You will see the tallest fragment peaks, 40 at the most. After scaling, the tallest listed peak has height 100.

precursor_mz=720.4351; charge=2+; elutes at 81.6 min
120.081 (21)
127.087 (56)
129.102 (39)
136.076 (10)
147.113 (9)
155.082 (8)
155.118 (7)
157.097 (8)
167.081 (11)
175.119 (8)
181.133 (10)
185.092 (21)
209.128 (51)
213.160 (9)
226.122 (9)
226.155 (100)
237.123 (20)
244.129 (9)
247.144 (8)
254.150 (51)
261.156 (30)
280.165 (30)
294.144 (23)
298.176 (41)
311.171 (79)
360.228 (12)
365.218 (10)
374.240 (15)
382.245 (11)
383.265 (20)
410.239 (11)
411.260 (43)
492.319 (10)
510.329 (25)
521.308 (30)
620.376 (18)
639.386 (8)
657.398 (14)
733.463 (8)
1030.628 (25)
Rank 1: [Delta:H(2)C(2)]-QVGVPSIIVFLNK
P(correct): 0.90
Modified residues: an acetaldehyde adduct on the N-terminus; Error: +0.6 ppm; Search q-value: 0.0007; Source protein: Elongation factor Tu (tuf, Q73PN3); Position in protein: 125-137; Precursor neutral mass: 1438.856 Da
Explained peaks:
120.081 (21) [immonium F]
127.087 (56) [a1]
129.102 (39) [y1-H2O]
136.076 (10) [n/a]
147.113 (9) [y1]
155.082 (8) [b1]
155.118 (7) [n/a]
157.097 (8) [internal-VG]
167.081 (11) [internal-PS-H2O]
175.119 (8) [n/a]
181.133 (10) [n/a]
185.092 (21) [internal-PS]
209.128 (51) [n/a]
213.160 (9) [internal-IV]
226.122 (9) [n/a]
226.155 (100) [a2]
237.123 (20) [b2-NH3]
244.129 (9) [y2-NH3]
247.144 (8) [internal-VF]
254.150 (51) [b2]
261.156 (30) [y2]
280.165 (30) [internal-PSI-H2O]
294.144 (23) [b3-NH3]
298.176 (41) [internal-PSI]
311.171 (79) [b3]
360.228 (12) [internal-IVF]
365.218 (10) [n/a]
374.240 (15) [y3]
382.245 (11) [a4]
383.265 (20) [n/a]
410.239 (11) [b4]
411.260 (43) [internal-PSII]
492.319 (10) [n/a]
510.329 (25) [internal-PSIIV]
521.308 (30) [y4]
620.376 (18) [y5]
639.386 (8) [n/a]
657.398 (14) [internal-PSIIVF]
733.463 (8) [y6]
1030.628 (25) [y9]

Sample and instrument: The sample analysed here came from Treponema denticola ATCC 35405. The proteins underwent trypsin digestion. MS/MS acquired on Q Exactive.